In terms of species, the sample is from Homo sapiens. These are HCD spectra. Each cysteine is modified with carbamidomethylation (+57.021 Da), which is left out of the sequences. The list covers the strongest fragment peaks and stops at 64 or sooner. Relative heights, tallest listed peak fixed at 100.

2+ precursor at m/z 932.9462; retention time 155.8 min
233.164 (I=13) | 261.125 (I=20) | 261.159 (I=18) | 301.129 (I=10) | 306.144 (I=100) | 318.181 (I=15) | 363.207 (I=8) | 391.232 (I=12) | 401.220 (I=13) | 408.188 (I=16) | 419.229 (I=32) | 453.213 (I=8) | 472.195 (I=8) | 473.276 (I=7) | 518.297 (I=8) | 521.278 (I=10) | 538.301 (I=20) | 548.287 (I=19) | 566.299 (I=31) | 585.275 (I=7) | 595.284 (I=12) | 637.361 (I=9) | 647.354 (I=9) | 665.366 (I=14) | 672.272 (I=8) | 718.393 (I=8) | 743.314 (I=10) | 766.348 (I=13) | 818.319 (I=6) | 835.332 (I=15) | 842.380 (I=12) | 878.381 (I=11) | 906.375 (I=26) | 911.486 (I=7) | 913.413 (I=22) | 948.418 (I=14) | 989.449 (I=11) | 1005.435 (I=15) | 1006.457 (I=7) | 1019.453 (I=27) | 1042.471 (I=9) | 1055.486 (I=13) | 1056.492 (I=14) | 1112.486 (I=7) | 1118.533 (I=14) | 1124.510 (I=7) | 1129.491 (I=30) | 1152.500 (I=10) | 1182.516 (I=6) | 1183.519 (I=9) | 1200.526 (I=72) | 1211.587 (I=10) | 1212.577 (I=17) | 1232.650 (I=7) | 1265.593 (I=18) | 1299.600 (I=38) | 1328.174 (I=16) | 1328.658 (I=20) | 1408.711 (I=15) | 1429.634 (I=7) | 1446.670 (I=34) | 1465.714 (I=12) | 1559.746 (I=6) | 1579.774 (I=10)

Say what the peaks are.
int. FL-CO (233.164) | int. FL (261.159) | int. HY (301.129) | b3 (306.144) | int. GFL (318.181) | a4 (391.232) | b4-H2O (401.220) | b4 (419.229) | int. GNHY (472.195) | a5 (538.301) | b5-H2O (548.287) | b5 (566.299) | y4 (595.284) | b6-H2O (647.354) | b6 (665.366) | b7-H2O (718.393) | y6 (766.348) | y7 (913.413) | y8 (1042.471) | y9-NH3 (1112.486) | y9 (1129.491) | y10-H2O (1182.516) | y10-NH3 (1183.519) | y10 (1200.526) | y11 (1299.600) | y12-NH3 (1429.634) | y12 (1446.670) | y13 (1559.746)

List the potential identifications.
TGFLFVASEFGNHYLY
Certainty: firm, 99%

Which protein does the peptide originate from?
Splicing factor 3B subunit 3 (SF3B3, Q15393), residues 344 to 359.